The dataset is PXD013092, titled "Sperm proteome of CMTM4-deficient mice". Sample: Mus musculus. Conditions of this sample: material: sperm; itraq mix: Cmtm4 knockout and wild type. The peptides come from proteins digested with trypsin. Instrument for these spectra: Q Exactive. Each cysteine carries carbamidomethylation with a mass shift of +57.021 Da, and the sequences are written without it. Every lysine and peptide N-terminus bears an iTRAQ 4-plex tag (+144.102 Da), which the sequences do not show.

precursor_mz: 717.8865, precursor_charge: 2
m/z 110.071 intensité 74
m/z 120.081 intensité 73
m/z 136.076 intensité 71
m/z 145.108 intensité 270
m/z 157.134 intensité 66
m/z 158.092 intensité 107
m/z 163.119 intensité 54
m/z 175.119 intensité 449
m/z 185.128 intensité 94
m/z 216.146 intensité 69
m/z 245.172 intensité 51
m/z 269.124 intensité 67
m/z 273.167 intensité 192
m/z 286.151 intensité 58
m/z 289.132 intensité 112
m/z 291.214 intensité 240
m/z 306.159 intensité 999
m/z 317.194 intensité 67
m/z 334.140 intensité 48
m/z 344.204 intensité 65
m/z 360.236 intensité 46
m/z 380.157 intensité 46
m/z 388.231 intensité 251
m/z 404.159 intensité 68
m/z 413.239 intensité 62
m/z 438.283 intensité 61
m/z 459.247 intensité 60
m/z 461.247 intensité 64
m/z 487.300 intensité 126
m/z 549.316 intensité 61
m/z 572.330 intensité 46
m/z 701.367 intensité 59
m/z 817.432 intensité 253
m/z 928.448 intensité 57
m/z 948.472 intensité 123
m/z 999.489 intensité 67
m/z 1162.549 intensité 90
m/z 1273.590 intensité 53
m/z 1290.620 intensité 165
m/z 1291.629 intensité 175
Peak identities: Imm-F = 120.081, intact tag = 145.108, b1 = 216.146, y1 = 291.214, b2 = 317.194, a3 = 360.236, internal-PD[-18.0106]GQ = 380.157, b3 = 388.231, y2 = 438.283, b4 = 487.300, y3-NH3 = 549.316, y6 = 817.432, y7 = 948.472
Proposed peptide: ATAVMPD[-18.0106]GQFK
Chance of being right: 85%
Other possibilities: something else [15%]
Chemical formula: C59[13C]6H103N15[15N]2O17S; Cleavages seen: 7 of 10; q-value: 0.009; Protein: Peroxiredoxin-1 (Prdx1, P35700); Residues: 17-27; Order taken from the database: P6-Q9